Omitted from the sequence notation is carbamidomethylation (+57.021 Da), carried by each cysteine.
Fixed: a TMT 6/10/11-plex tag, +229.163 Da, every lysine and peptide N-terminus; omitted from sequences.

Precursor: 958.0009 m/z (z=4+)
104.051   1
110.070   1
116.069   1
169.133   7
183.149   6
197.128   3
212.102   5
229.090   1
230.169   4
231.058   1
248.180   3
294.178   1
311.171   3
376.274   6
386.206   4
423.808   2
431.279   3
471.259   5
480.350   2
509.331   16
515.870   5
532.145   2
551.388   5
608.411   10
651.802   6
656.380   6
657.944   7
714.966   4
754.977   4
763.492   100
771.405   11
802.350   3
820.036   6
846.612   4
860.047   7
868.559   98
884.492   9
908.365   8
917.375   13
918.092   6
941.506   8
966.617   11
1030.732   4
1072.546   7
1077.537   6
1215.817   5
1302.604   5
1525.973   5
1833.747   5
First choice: TM(ox)LEDLGMDDEGDDDPVPLPNVNAAILKK, probability 55%; TMLEDLGM(ox)DDEGDDDPVPLPNVNAAILKK, probability 35%
The site of the modification is ambiguous.
Neutral mass: 3827.974 Da
Identified fragments for the leading candidate: y10(2+) = 763.492, y12(2+) = 868.559, y10(3+) = 509.331, y14(2+) = 966.617, b5-CH4SO = 771.405, y7(2+) = 608.411, b6-CH4SO = 884.492, b7-CH4SO = 941.506, y8(2+) = 657.944, PV-CO internal = 169.133, y12-NH3(2+) = 860.047, b8-CH4SO = 1072.546, y1 = 376.274, y11(2+) = 820.036, b4-CH4SO = 656.380, y13(2+) = 918.092, y7 = 1215.817, PN internal = 212.102, y5(2+) = 515.870, y10 = 1525.973, b10-CH4SO = 1302.604, y6(2+) = 551.388, b15-CH4SO = 1833.747, tag ion = 230.169, y5 = 1030.732, y10-NH3(2+) = 754.977, y9(2+) = 714.966, y3 = 846.612, PNV internal = 311.171, PV internal = 197.128, y4(2+) = 480.350, y3(2+) = 423.808, DD internal = 231.058, imm M = 104.051, PVP internal = 294.178

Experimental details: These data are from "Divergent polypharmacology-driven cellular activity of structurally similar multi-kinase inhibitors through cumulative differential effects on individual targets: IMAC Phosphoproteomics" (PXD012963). Origin (species): Homo sapiens. Conditions of this sample: strain: NCI-H1155; material: cells; health: lung cancer cell line; dose: 1 µM; time: 3 h; extract: IMAC phosphopeptide enrichment; tmt channels: DMSO vehicle, foretinib, cabozantinib (duplicates each). Enzymatic digestion was performed using trypsin. The mass spectrometer was Q Exactive.